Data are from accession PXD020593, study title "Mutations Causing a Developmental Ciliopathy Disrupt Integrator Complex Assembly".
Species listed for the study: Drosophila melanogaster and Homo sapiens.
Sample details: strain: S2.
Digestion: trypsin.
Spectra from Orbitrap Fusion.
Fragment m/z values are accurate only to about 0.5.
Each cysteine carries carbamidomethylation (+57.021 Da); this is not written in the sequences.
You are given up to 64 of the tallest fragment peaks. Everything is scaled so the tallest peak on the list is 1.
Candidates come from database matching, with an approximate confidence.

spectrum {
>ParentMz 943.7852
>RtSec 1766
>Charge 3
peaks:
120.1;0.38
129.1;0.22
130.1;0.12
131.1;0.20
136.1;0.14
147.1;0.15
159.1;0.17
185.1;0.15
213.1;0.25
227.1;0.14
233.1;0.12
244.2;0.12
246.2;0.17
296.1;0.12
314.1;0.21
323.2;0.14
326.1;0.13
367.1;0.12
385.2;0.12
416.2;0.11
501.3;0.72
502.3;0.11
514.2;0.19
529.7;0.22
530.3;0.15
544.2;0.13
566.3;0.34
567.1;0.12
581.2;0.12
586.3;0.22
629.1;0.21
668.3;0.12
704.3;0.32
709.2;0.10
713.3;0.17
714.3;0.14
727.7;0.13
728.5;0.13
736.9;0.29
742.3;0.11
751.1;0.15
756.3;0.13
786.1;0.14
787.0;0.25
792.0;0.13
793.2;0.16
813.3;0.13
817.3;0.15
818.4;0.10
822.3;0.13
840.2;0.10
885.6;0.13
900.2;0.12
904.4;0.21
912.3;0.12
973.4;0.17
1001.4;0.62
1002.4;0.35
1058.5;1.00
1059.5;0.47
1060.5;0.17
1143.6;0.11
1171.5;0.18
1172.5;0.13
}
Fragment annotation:
mz,ion
147.1,y1
246.2,y2
416.2,y4
544.2,y5
704.3,y6
817.3,y7
904.4,y8
1001.4,y9
501.3,y9(2+)
1058.5,y10
529.7,y10(2+)
1171.5,y11
586.3,y11(2+)
159.1,b2
727.7,b13(2+)
756.3,b14(2+)
1143.6,b21(2+)
131.1,a2
120.1,imm. F
136.1,imm. Y
818.4,y7 iso1
1002.4,y9 iso1
1059.5,y10 iso1
1172.5,y11 iso1
Interpretation: SAPDTAEDYKNDFGFLGPSLCQAVVK
Match probability: 99%
PTMs: only the fixed ones; Calculated monoisotopic mass: 2828.3327 Da; Precursor error: +0.4 ppm; Explained intensity: 51%; Backbone bonds with an ion: 13 of 25; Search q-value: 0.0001; Precursor neutral mass: 2828.334 Da; Residues whose order the peaks leave open: S1-A2, P3-F13, A23-V24